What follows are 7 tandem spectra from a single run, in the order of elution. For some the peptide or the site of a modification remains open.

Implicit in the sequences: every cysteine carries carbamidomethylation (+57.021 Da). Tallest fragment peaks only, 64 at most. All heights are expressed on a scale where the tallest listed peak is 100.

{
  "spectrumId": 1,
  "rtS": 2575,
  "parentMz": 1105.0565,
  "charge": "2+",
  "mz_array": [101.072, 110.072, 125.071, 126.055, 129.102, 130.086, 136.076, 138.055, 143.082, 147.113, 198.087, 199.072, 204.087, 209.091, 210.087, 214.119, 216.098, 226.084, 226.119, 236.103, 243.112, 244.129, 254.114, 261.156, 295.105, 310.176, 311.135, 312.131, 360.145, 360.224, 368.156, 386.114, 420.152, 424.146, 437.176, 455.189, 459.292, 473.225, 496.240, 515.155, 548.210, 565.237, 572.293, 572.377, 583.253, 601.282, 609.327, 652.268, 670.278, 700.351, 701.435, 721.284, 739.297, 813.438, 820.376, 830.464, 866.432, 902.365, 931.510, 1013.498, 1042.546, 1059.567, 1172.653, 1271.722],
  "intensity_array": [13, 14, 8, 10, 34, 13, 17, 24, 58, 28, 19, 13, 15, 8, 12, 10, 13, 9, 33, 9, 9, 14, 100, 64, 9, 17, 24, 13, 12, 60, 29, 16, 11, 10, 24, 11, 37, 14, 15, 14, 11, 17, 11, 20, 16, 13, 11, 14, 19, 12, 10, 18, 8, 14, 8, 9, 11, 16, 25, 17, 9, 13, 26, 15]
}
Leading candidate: [Acetyl]-TQGGSQSSYVLQTEELVVNK (prob. 0.99)
Precursor error: +3.4 ppm; Bonds covered: 10 of 19
Peak labels: 101.072 [imm. Q]; 129.102 [y1-H2O]; 130.086 [y1-NH3]; 136.076 [imm. Y]; 147.113 [y1]; 198.087 [internal SQ-H2O]; 214.119 [internal VN]; 216.098 [internal SQ]; 244.129 [a2]; 254.114 [b2-H2O]; 261.156 [y2]; 311.135 [b3-H2O]; 360.224 [y3]; 368.156 [b4-H2O]; 455.189 [b5-H2O]; 459.292 [y4]; 473.225 [internal TEEL]; 572.377 [y5]; 583.253 [b6-H2O]; 670.278 [b7-H2O]; 813.438 [y7-NH3]; 830.464 [y7]; 931.510 [y8]; 1042.546 [y9-NH3]; 1059.567 [y9]; 1172.653 [y10]; 1271.722 [y11]

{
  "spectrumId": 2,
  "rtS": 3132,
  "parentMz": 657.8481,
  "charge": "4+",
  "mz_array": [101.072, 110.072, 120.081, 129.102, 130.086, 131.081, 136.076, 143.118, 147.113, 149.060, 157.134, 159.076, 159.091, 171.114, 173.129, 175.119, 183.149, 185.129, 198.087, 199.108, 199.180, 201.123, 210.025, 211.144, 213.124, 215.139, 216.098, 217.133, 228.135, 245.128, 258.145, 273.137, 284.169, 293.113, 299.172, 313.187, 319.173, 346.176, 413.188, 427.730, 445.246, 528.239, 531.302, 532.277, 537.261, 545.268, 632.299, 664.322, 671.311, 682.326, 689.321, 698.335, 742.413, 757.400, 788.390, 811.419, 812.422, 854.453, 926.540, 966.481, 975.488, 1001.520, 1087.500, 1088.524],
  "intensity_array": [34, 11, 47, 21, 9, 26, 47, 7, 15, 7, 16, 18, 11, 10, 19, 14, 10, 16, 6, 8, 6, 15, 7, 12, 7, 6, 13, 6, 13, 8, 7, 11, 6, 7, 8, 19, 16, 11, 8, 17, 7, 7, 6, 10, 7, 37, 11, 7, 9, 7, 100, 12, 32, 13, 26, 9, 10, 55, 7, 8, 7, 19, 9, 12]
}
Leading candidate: TPFVSPLLASQSLSIGNQVGSPESGR (prob. 0.99)
Precursor error: +3.0 ppm; Bonds covered: 12 of 25
Peak labels: 101.072 [imm. Q]; 120.081 [imm. F]; 171.114 [a2]; 175.119 [y1]; 199.108 [b2]; 216.098 [y4-NH3^2]; 258.145 [internal SIG]; 273.137 [y5^2]; 319.173 [y3]; 346.176 [b3]; 445.246 [b4]; 528.239 [y5-NH3]; 532.277 [b5]; 545.268 [y5]; 632.299 [y6]; 671.311 [y7-H2O]; 689.321 [y7]; 742.413 [b7]; 788.390 [y8]; 926.540 [b9]

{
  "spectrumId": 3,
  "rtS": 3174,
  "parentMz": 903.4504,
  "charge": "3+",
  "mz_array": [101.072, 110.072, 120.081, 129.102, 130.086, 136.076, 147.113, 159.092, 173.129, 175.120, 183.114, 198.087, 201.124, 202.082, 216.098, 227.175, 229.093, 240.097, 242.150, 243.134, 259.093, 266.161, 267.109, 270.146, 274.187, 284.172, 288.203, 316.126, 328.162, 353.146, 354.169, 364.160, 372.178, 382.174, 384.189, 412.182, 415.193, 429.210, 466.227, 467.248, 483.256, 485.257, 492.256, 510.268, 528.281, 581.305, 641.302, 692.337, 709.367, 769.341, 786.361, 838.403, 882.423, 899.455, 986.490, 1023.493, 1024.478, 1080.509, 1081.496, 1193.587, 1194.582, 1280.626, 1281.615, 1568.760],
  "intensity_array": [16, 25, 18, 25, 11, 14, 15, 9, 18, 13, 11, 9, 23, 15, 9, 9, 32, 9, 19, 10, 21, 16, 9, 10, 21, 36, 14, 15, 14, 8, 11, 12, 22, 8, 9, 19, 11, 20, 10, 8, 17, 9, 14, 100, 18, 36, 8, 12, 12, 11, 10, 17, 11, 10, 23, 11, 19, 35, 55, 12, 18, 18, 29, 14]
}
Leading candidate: LSNNVEELLQSSLSLGGQ[Deamidated]EQAPEHK (prob. 0.95)
Precursor error: -0.3 ppm; Bonds covered: 16 of 24
Peak labels: 101.072 [imm. Q]; 110.072 [imm. H]; 129.102 [y1-H2O]; 130.086 [y1-NH3]; 147.113 [y1]; 173.129 [a2]; 183.114 [b2-H2O]; 198.087 [internal QS-H2O]; 201.124 [b2]; 202.082 [internal SN]; 216.098 [internal QS]; 227.175 [internal LL]; 229.093 [internal NN]; 242.150 [internal LQ]; 243.134 [internal EL]; 259.093 [internal EE]; 266.161 [y2-H2O]; 267.109 [internal EH]; 284.172 [y2]; 316.126 [internal SNN]; 328.162 [internal NNV]; 354.169 [internal EEL-H2O]; 364.160 [internal PEH]; 372.178 [internal EEL]; 412.182 [b4-NH3]; 415.193 [internal SNNV]; 429.210 [b4]; 492.256 [y4-H2O]; 510.268 [y4]; 528.281 [b5]; 581.305 [y5]; 641.302 [y12^2]; 692.337 [y6-NH3]; 709.367 [y6]; 769.341 [b7-NH3]; 786.361 [b7]; 838.403 [y7]; 882.423 [b8-NH3]; 899.455 [b8]; 1024.478 [y9]; 1081.496 [y10]; 1194.582 [y11]; 1281.615 [y12]; 1568.760 [y15]

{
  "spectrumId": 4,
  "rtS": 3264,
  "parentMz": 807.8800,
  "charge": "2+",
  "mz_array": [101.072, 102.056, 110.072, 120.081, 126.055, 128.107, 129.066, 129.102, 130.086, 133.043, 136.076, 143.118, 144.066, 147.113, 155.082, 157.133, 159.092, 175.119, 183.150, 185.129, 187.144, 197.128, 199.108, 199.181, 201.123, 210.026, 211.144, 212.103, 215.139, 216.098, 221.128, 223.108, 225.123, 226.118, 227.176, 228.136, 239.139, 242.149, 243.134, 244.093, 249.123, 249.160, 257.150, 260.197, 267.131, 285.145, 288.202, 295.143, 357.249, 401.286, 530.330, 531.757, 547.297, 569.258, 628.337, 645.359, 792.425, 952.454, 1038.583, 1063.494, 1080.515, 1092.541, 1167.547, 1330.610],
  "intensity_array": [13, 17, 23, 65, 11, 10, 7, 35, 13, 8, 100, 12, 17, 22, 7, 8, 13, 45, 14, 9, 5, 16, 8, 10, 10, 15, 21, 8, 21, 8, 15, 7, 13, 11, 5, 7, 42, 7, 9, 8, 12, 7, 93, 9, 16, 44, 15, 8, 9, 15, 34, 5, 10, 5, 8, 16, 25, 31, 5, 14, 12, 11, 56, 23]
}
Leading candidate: [Acetyl]-ELYSQCFDELIR (prob. 0.99)
Precursor error: +3.6 ppm; Bonds covered: 10 of 11
Peak labels: 101.072 [imm. Q]; 102.056 [imm. E]; 120.081 [imm. F]; 133.043 [imm. C(cam)]; 136.076 [imm. Y]; 144.066 [a1]; 175.119 [y1]; 199.181 [internal LI-CO]; 215.139 [internal EL-CO]; 216.098 [internal SQ]; 225.123 [internal EL-H2O]; 227.176 [internal LI]; 243.134 [internal EL]; 257.150 [a2]; 267.131 [b2-H2O]; 285.145 [b2]; 288.202 [y2]; 401.286 [y3]; 530.330 [y4]; 531.757 [y8-H2O^2]; 628.337 [y5-NH3]; 645.359 [y5]; 792.425 [y6]; 952.454 [y7]; 1063.494 [y8-NH3]; 1080.515 [y8]; 1167.547 [y9]; 1330.610 [y10]

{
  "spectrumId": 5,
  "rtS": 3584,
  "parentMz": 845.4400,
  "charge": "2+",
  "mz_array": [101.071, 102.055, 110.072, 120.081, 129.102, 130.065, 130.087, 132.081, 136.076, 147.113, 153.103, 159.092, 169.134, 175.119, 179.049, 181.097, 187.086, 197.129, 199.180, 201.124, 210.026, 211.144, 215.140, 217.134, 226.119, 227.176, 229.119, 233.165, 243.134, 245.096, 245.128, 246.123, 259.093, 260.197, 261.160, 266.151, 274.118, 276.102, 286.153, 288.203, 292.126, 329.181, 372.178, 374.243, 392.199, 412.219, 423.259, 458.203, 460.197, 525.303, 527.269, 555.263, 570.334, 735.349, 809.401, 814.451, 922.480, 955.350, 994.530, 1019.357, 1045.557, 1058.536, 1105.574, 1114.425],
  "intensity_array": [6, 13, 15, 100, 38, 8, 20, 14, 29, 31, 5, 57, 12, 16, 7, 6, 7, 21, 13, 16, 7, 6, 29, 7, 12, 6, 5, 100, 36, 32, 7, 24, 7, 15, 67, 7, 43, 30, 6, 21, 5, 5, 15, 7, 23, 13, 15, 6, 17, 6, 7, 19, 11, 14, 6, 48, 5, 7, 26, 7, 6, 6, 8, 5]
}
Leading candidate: FLLEEPM[Oxidation]PFFYLK (prob. 0.90)
Precursor error: +7.7 ppm; Bonds covered: 8 of 12
Peak labels: 102.055 [imm. E]; 120.081 [imm. F]; 129.102 [y1-H2O]; 130.087 [y1-NH3]; 136.076 [imm. Y]; 147.113 [y1]; 233.165 [a2]; 260.197 [y2]; 261.160 [b2]; 372.178 [internal LEE]; 374.243 [b3]; 392.199 [internal PFF]; 423.259 [y3]; 555.263 [internal PFFY]; 570.334 [y4]; 814.451 [y6]; 1058.536 [y8]

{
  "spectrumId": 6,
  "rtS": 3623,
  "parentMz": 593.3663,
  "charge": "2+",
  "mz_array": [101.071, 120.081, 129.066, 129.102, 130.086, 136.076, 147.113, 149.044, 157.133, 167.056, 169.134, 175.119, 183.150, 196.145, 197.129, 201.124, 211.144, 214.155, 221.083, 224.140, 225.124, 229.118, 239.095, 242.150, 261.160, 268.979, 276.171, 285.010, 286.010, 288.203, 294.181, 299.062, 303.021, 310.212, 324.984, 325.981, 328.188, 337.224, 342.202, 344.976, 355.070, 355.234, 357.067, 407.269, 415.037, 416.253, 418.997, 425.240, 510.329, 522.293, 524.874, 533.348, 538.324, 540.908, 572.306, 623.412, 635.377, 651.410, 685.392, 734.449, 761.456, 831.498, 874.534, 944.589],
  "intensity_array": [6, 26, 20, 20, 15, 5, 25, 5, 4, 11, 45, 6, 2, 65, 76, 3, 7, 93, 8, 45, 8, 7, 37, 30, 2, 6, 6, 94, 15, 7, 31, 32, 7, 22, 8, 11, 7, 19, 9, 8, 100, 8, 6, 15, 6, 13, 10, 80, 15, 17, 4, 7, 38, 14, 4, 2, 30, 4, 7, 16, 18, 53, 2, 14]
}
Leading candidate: QILPVLN[Deamidated]IFK (prob. 0.99)
Precursor error: +1.0 ppm; Bonds covered: 8 of 9
Peak labels: 101.071 [a1]; 120.081 [imm. F]; 129.102 [y1-H2O]; 130.086 [y1-NH3]; 147.113 [y1]; 214.155 [a2]; 224.140 [b2-H2O]; 225.124 [b2-NH3]; 242.150 [b2]; 276.171 [y2-H2O]; 294.181 [y2]; 310.212 [internal LPV]; 328.188 [internal VLN[Deamidated]]; 337.224 [b3-H2O]; 342.202 [internal LN[Deamidated]I]; 355.234 [b3]; 407.269 [y3]; 416.253 [y7^2]; 425.240 [internal PVLN[Deamidated]]; 522.293 [y4]; 533.348 [b5-H2O]; 538.324 [internal PVLN[Deamidated]I]; 635.377 [y5]; 685.392 [internal PVLN[Deamidated]IF]; 734.449 [y6]; 761.456 [b7-H2O]; 831.498 [y7]; 874.534 [b8-H2O]; 944.589 [y8]

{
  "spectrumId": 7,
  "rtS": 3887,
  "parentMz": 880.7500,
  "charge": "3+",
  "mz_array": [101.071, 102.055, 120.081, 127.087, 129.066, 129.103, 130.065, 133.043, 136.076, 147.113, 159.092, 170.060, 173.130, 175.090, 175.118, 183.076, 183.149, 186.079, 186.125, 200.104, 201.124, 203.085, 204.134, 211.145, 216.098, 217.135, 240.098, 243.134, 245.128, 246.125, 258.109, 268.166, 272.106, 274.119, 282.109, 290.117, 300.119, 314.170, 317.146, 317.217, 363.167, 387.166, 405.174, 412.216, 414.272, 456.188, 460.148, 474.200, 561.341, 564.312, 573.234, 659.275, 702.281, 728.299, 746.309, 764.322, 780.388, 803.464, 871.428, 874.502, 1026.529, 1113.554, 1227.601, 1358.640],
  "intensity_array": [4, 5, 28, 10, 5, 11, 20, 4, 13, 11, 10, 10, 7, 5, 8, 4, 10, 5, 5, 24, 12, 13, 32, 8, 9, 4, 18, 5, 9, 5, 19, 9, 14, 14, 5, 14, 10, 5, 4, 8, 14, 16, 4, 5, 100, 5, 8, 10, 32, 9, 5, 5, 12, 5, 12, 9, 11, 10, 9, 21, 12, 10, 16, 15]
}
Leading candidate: EQFSQGSPSN[Deamidated]CLETSLAEIFPLGK (prob. 0.80) or EQFSQGSPSNCLETSLAEIFPLGK with an M+1 precursor (prob. 0.10)
Peak labels for the first candidate: 101.071 [imm. Q]; 102.055 [a1]; 120.081 [imm. F]; 129.103 [y1-H2O]; 133.043 [imm. C(cam)]; 147.113 [y1]; 173.130 [internal SL-CO]; 183.149 [internal PL-CO]; 186.125 [y2-H2O]; 201.124 [internal SL]; 204.134 [y2]; 211.145 [internal PL]; 216.098 [internal SQ]; 217.135 [internal FP-CO]; 240.098 [b2-H2O]; 243.134 [internal LE]; 245.128 [internal FP]; 258.109 [b2]; 268.166 [internal PLG]; 282.109 [internal PSN[Deamidated]-H2O]; 300.119 [internal PSN[Deamidated]]; 314.170 [internal LAE]; 317.217 [y3]; 363.167 [internal QFS]; 387.166 [b3-H2O]; 405.174 [b3]; 414.272 [y4]; 460.148 [internal PSN[Deamidated]C]; 474.200 [b4-H2O]; 561.341 [y5]; 573.234 [internal PSN[Deamidated]CL]; 659.275 [b6-H2O]; 702.281 [internal PSN[Deamidated]CLE]; 746.309 [b7-H2O]; 764.322 [b7]; 803.464 [y7]; 874.502 [y8]

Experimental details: Species of origin: Homo sapiens. Recorded for this sample: material: ejaculated spermatozoa. Proteins were subjected to digestion with trypsin. Fragmentation was done with HCD.